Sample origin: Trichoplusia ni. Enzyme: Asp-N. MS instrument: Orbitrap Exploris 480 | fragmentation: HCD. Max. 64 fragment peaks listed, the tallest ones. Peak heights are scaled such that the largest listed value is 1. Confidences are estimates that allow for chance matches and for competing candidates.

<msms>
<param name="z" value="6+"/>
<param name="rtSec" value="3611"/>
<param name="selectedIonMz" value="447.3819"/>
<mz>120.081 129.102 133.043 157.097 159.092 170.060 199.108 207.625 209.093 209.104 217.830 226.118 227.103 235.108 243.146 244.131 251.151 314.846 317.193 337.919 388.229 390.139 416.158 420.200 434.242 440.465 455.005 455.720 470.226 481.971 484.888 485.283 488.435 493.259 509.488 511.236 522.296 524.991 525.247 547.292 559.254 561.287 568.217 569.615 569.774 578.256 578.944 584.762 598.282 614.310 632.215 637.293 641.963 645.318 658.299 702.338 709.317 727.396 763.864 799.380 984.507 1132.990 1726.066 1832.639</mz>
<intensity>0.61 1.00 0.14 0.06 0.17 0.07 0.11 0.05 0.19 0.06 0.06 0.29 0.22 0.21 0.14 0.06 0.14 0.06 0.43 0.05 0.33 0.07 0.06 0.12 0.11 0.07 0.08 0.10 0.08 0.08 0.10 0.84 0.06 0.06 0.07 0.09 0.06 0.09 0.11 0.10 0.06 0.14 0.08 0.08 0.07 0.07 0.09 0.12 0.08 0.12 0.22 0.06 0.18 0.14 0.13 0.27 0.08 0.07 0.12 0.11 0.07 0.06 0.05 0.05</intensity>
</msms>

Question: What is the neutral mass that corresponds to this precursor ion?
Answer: First m/z − 1.00728, then × 6: 2678.248 Da.

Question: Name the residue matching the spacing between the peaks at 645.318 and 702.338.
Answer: With a residue mass of 57.021, glycine (G) matches the gap of 57.020.

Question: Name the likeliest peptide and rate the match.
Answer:
1) DKPELHLHWAHFEEAHGC(cam)PARAA, 99%

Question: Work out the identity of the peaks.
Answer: y5 = 485.28, Imm-F = 120.08, y3 = 317.19, y4 = 388.23, b2-H2O = 226.12, y7 = 702.34, b2-NH3 = 227.10, Imm-W = 159.09, internal LH = 251.15, y5++ = 243.15, Imm-C(cam) = 133.04, y6 = 645.32, y12++ = 658.30, b10++ = 614.31, y8++ = 420.20, y11++ = 584.76, y13+++ = 484.89, y9++ = 455.72, y10-H2O++ = 511.24, b4 = 470.23, b2 = 244.13, internal AH = 209.10